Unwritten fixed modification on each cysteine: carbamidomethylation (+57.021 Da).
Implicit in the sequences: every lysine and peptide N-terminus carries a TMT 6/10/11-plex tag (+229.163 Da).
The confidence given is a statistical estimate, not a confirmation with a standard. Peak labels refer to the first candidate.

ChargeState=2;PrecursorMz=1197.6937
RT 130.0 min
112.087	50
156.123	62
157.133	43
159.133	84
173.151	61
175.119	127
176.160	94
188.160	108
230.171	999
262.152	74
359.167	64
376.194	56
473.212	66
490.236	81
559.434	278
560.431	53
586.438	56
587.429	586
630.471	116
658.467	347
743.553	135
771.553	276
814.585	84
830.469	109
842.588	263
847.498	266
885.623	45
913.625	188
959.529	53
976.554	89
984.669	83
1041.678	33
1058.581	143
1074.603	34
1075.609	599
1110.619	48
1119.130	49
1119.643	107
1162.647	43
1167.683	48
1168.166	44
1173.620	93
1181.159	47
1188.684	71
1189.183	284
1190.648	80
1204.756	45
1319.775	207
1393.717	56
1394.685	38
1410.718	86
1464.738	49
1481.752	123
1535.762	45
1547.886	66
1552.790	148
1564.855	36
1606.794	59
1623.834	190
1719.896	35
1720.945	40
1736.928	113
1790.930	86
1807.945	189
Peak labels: 175.12 = y1; 262.15 = y2; 376.19 = y3; 490.24 = y4; 847.50 = y5; 1075.61 = y7; 1190.65 = y8; 1410.72 = y10; 1481.75 = y11; 1552.79 = y12; 1623.83 = y13; 1736.93 = y14; 1807.95 = y15; 587.43 = b1; 658.47 = b2; 771.55 = b3; 842.59 = b4; 913.63 = b5; 984.67 = b6; 1041.68 = b7; 1204.76 = b8; 1319.78 = b9; 1547.89 = b11; 359.17 = y3-NH3; 473.21 = y4-NH3; 830.47 = y5-NH3; 1058.58 = y7-NH3; 1173.62 = y8-NH3; 1464.74 = y11-NH3; 1535.76 = y12-NH3; 1606.79 = y13-NH3; 1719.90 = y14-NH3; 1790.93 = y15-NH3; 559.43 = a1; 630.47 = a2; 743.55 = a3; 1188.68 = p-H2O 2+; 1189.18 = p-NH3 2+; 112.09 = R-NH3 immonium; 230.17 = tag ion
Peptide call: KALAAAGYDVEKNNSR - 99%
Monoisotopic mass: 2393.3635 Da; Precursor error: +3.9 ppm; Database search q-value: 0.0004; Measured neutral mass: 2393.373 Da; Order taken from the database: V10-E11

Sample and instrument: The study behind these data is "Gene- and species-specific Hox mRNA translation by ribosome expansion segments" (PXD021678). The sample was taken from Mus musculus. The sample: strain: C3H/10T1/2; material: cell lysate; extract: 4xS1m aptamer RNA pulldown, RNase A eluate. Proteins were cut into peptides with trypsin. Acquired on LTQ Orbitrap Elite with HCD.